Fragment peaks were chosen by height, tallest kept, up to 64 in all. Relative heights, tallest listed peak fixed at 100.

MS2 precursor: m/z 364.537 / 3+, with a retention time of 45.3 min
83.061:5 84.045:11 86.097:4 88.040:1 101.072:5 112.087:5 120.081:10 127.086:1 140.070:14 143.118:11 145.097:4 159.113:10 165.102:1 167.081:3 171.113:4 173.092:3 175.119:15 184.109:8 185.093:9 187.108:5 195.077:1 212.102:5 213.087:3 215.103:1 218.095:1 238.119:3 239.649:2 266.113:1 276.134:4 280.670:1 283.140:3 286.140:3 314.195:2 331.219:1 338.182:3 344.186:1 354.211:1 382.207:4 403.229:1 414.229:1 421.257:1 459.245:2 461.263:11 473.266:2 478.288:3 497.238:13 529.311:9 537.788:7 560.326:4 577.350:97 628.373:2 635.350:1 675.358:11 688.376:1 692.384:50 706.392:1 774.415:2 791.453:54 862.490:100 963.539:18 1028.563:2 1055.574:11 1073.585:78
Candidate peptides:
1) QTAVDVFRR (99%)
PTMs: none; Backbone bonds with an ion: 8 of 8; Source protein: GTP-binding protein Rheb (RHEB, Q15382); Residues: 154-162; Species: Homo sapiens; Neutral mass: 1090.589 Da; Stretches of unproven order: none
Peak identities:
175.119  y_1
331.219  y_2
478.288  y_3
239.649  y_3^2
577.350  y_4
692.384  y_5
791.453  y_6
862.490  y_7
963.539  y_8
459.245  b_8^2
314.195  y_2-NH3
461.263  y_3-NH3
560.326  y_4-NH3
280.670  y_4-NH3^2
675.358  y_5-NH3
338.182  y_5-NH3^2
473.266  y_8-H2O^2
212.102  b_2-H2O
213.087  b_2-NH3
283.140  b_3-H2O
382.207  b_4-H2O
497.238  b_5-H2O
101.072  a_1
143.118  internal AV-CO
145.097  internal TA-CO
171.113  internal AV
173.092  internal TA
187.108  internal VD-CO
215.103  internal VD
286.140  internal AVD
84.045  immonium Q-NH3
88.040  immonium D
112.087  immonium R-NH3
120.081  immonium F

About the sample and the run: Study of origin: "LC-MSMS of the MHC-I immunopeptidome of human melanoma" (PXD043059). Species of origin: Homo sapiens. Conditions of this sample: extract: MHC class I immunoprecipitated peptides. The peptides under study were measured in the absence of a protease digestion step. What were the spectra measured on? orbitrap.